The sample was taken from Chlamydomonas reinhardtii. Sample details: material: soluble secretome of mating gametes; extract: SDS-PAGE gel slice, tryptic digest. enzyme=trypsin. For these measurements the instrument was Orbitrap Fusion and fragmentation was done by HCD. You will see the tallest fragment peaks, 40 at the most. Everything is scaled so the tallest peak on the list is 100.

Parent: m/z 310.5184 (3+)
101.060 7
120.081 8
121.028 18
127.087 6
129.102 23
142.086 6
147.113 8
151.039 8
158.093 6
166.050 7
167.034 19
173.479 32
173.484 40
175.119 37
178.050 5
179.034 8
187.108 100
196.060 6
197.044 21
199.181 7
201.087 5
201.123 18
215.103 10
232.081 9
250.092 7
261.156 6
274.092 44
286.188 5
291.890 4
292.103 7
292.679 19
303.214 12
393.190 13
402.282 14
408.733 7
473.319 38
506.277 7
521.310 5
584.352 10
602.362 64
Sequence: IDVEAVKR, 0.99
Chemical formula: C40H72N12O13
Error: -0.9 ppm
Intensity explained: 34%
Backbone bonds with an ion: 6 of 7
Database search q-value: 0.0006
Source protein: histidinol-phosphate transaminase (CHLRE_16g672385v5, A8J3D3)
Position in protein: 155-162
Protein's organism: Chlamydomonas reinhardtii
Peak assignments:
101.060 7 ?
120.081 8 ?
121.028 18 ?
127.087 6 ?
129.102 23 ?
142.086 6 ?
147.113 8 ?
151.039 8 ?
158.093 6 y1-17
166.050 7 ?
167.034 19 ?
173.479 32 ?
173.484 40 ?
175.119 37 y1
178.050 5 ?
179.034 8 ?
187.108 100 ?
196.060 6 ?
197.044 21 ?
199.181 7 ?
201.087 5 ?
201.123 18 a2
215.103 10 ?
232.081 9 ?
250.092 7 ?
261.156 6 ?
274.092 44 ?
286.188 5 y2-17
291.890 4 ?
292.103 7 ?
292.679 19 y5-18^2+
303.214 12 y2
393.190 13 ?
402.282 14 y3
408.733 7 y7^2+
473.319 38 y4
506.277 7 ?
521.310 5 ?
584.352 10 y5-18
602.362 64 y5